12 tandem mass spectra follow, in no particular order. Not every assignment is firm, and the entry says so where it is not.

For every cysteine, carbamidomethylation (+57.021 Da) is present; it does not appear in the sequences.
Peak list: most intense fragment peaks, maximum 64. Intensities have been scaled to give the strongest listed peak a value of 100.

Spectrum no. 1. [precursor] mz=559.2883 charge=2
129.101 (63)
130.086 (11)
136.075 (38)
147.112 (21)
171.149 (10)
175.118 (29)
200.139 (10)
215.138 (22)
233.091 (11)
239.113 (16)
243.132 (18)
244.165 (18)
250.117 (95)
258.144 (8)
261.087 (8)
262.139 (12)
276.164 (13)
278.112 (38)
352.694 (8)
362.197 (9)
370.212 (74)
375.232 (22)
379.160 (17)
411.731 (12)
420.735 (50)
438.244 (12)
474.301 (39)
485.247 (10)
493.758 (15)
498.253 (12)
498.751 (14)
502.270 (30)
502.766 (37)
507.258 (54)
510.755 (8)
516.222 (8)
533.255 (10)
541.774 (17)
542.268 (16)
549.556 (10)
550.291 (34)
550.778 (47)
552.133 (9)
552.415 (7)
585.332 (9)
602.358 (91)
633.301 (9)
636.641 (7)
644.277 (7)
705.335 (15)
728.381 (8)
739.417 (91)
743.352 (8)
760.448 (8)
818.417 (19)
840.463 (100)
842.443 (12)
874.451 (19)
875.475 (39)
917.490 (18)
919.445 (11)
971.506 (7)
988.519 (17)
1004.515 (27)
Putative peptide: NYTHQVVTR (prob. 0.99)
Fragment matches: 840.463 y7, 250.117 a2, 739.417 y6, 602.358 y5, 370.212 y6^2+, 420.735 y7^2+, 550.778 parent-NH3^2+, 474.301 y4, 278.112 b2, 136.075 imm Y, 502.766 y8^2+ iso1, 502.270 y8^2+, 175.118 y1, 375.232 y3, 379.160 b3, 239.113 int. TH, 493.758 y8-NH3^2+, 276.164 y2, 411.731 y7-H2O^2+, 585.332 y5-NH3, 516.222 b4, 261.087 b2-NH3, 644.277 b5

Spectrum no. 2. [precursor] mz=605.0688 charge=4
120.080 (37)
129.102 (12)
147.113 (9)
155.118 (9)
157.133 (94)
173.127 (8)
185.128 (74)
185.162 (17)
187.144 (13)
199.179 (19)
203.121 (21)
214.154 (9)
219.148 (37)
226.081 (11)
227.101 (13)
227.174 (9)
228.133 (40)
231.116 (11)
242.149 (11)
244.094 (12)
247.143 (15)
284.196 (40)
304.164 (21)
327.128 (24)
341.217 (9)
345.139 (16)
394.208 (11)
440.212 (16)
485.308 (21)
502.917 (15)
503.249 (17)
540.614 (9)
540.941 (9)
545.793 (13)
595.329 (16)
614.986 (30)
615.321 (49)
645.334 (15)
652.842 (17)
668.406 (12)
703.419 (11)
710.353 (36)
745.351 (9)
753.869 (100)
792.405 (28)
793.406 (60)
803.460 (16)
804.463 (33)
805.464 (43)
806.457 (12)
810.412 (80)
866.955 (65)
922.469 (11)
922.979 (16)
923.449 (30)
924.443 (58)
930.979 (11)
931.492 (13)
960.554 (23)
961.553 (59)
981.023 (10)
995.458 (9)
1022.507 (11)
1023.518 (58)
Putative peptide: ENTIVQLLSDDVSRPGAVHGGPR (prob. 0.90)
Fragment matches: 753.869 y15^2+, 810.412 y16^2+, 866.955 y17^2+, 228.133 int. GAV, 710.353 y14^2+, 327.128 b3-H2O, 503.249 y15^3+ iso1, 652.842 y13^2+, 345.139 b3, 595.329 y12^2+, 922.979 y18-NH3^2+ iso1, 440.212 b4-H2O, 502.917 y15^3+, 545.793 y11^2+, 244.094 b2, 226.081 b2-H2O, 930.979 y18^2+, 922.469 y18-NH3^2+, 341.217 int. IVQ, 745.351 y15-NH3^2+, 540.614 y16^3+

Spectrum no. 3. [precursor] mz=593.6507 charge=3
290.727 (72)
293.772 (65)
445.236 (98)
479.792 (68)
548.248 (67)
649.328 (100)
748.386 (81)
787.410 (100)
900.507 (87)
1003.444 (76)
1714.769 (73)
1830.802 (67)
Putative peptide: SSEKEIILMVGFPGSGK (prob. 0.90)
Fragment matches: 787.410 b7, 649.328 y7, 445.236 y5, 900.507 b8, 748.386 y8

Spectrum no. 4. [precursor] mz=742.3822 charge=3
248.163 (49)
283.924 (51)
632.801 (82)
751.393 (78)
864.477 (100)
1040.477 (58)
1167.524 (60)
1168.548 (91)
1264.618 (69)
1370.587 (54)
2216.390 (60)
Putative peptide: IPPSPTSALPPPQFFNEETR (prob. 0.60) / anything else (prob. 0.40)
Fragment matches: 864.477 b9, 632.801 y10^2+, 751.393 b8, 1264.618 y10, 1167.524 y9

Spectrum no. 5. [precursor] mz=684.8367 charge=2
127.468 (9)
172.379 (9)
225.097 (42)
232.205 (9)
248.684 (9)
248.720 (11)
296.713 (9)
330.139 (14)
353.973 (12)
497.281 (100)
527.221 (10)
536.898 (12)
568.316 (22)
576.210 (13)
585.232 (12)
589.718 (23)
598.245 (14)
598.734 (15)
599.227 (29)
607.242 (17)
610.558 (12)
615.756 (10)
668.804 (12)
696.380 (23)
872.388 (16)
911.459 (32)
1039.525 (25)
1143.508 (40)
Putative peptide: NSQQSQQAPPQR (prob. 0.90)
Fragment matches: 497.281 y4, 911.459 y8, 1039.525 y9, 696.380 y6, 568.316 y5, 872.388 b8, 330.139 b3, 527.221 b5-H2O

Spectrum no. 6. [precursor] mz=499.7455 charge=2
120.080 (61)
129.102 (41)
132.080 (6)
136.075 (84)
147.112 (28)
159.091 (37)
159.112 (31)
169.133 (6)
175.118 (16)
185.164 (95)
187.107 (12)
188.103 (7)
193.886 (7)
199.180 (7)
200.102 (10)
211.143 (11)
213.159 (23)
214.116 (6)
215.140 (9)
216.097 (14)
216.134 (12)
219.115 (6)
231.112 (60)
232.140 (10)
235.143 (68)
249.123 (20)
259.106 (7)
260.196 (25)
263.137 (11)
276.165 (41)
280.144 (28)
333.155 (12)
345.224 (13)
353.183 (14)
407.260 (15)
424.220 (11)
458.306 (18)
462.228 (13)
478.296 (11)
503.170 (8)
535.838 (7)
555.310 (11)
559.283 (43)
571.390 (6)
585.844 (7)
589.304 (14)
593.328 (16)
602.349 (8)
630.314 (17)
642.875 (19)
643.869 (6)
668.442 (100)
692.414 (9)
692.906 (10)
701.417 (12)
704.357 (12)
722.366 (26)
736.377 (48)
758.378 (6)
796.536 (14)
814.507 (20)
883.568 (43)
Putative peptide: EFEDAFLK (prob. 0.99)
Fragment matches: 120.080 imm F, 129.102 y1-H2O, 147.112 y1, 722.366 y6, 260.196 y2, 249.123 a2, 593.328 y5, 407.260 y3, 704.357 y6-H2O, 478.296 y4, 503.170 b4-H2O, 259.106 b2-H2O

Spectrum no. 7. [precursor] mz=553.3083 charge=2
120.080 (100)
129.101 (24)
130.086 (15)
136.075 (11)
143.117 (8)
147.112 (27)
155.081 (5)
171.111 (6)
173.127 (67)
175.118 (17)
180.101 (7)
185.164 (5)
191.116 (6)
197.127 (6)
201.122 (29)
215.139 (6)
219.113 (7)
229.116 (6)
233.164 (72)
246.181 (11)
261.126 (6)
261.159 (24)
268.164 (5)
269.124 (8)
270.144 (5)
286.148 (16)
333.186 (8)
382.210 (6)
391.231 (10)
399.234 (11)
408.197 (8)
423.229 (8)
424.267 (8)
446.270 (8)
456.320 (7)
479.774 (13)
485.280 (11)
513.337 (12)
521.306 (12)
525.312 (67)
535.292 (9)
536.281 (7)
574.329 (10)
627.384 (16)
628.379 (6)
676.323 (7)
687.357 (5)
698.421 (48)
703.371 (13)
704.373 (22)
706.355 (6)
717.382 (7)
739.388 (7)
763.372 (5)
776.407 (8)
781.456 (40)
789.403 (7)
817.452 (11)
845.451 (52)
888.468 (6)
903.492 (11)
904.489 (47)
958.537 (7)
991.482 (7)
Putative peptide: FLM[Oxidation]ANGPLVK (prob. 0.99)
Fragment matches: 120.080 imm F, 233.164 a2, 845.451 y8, 698.421 y7, 781.456 y8-CH4SO, 147.112 y1, 129.101 y1-H2O, 261.159 b2, 627.384 y6, 130.086 y1-NH3, 479.774 y9^2+, 513.337 y5, 521.306 parent-CH4SO^2+, 246.181 y2, 391.231 y8-CH4SO^2+, 423.229 y8^2+, 408.197 b3, 269.124 int. NGP, 958.537 y9, 456.320 y4, 382.210 int. NGPL, 268.164 int. GPL

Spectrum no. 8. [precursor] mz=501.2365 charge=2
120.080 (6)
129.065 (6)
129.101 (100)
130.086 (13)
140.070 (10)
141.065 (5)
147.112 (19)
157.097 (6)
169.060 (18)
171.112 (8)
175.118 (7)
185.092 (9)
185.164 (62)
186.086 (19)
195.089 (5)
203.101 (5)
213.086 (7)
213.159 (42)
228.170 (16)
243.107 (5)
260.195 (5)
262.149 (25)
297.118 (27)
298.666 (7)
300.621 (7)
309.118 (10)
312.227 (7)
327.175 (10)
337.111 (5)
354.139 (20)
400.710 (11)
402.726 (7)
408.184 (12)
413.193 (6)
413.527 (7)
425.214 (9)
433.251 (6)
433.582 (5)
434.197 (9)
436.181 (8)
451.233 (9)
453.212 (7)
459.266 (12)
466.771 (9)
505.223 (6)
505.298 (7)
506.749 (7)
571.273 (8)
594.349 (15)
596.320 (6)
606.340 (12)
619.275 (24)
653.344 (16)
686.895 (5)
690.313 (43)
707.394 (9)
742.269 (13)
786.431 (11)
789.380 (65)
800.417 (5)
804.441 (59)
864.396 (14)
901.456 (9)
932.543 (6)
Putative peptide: HGCCINLK (prob. 0.90)
Fragment matches: 129.101 y1-H2O, 147.112 y1, 864.396 y7, 742.269 b6, 130.086 y1-NH3, 195.089 b2, 260.195 y2

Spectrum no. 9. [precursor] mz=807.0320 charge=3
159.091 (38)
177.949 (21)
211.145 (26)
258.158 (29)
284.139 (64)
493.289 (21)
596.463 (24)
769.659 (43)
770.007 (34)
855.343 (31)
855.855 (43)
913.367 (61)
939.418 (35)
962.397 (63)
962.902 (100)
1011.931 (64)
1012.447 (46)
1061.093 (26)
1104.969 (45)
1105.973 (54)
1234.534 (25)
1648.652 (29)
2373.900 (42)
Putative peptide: LPWVVDMCGGDHIDCLSSTTR (prob. 0.90)
Fragment matches: 962.902 y17^2+ iso1, 1011.931 y18^2+, 962.397 y17^2+, 1104.969 y19^2+, 159.091 imm W, 939.418 y8, 855.343 y15^2+, 258.158 y2-H2O, 211.145 b2

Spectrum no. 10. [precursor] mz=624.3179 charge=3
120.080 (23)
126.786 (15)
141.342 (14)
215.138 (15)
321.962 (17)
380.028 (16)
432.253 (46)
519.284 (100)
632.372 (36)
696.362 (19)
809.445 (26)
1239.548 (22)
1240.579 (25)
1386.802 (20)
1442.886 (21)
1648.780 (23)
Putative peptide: LPGGELELGEDEISGVTR (prob. 0.90)
Fragment matches: 519.284 y5, 432.253 y4, 632.372 y6, 809.445 b8, 696.362 b7

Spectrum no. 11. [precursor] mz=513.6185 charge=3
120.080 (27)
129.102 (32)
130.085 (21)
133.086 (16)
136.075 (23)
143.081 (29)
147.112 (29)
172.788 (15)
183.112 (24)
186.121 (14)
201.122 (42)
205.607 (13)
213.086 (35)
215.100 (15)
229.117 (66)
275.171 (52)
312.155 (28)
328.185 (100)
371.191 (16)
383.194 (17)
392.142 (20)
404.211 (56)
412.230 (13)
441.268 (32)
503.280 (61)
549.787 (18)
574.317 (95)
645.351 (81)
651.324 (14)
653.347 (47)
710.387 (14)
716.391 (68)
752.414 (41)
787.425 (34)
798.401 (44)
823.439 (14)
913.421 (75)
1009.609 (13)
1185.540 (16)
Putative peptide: LDVLPDVAAAAVEAGK (prob. 0.99)
Fragment matches: 328.185 b3, 574.317 y6, 645.351 y7, 716.391 y8, 229.117 b2, 503.280 y5, 404.211 y4, 275.171 y3, 653.347 b6, 201.122 a2, 752.414 b7, 213.086 int. PD, 787.425 y9, 129.102 y1-H2O, 441.268 b4, 143.081 int. AA, 147.112 y1, 312.155 int. PDV, 130.085 y1-NH3, 549.787 y12^2+, 371.191 int. AAVE, 215.100 int. DV, 186.121 y2-H2O

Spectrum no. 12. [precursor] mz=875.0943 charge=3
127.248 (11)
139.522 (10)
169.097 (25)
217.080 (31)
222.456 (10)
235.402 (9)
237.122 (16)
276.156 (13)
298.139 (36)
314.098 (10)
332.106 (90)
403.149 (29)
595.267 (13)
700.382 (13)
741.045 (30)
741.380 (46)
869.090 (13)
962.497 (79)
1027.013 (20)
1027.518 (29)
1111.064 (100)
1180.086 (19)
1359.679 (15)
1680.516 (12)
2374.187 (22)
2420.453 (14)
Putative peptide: TDDAPAEPAEVAVEAAKEEPVVEEK (prob. 0.90)
Fragment matches: 1111.064 y21^2+, 332.106 b3, 962.497 y18^2+, 298.139 int. PAE, 217.080 b2, 1027.518 y19^2+ iso1, 403.149 b4, 169.097 int. AP, 1027.013 y19^2+, 869.090 parent-H2O^3+, 700.382 y6, 276.156 y2, 595.267 int. PAEPAE, 314.098 b3-H2O

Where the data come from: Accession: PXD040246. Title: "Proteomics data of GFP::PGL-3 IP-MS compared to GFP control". The sample originates from Caenorhabditis elegans. Immunoprecipitation-mass spectrometry was used to identify protein components of PGL granules in heat-stressed Caenorhabditis elegans embryos. GFP::PGL-3 was pulled down with GFP-Trap beads from extracts of embryos grown at 26 °C and compared with a GFP-only control pull-down. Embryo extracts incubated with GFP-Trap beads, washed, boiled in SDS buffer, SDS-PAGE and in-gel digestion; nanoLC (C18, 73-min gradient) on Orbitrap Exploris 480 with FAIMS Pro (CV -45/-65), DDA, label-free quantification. Recorded for this sample: material: embryos; treatment: heat stress (26 °C); extract: GFP-Trap immunoprecipitation. enzyme=trypsin. Instrument: Orbitrap Exploris 480; fragmentation: HCD.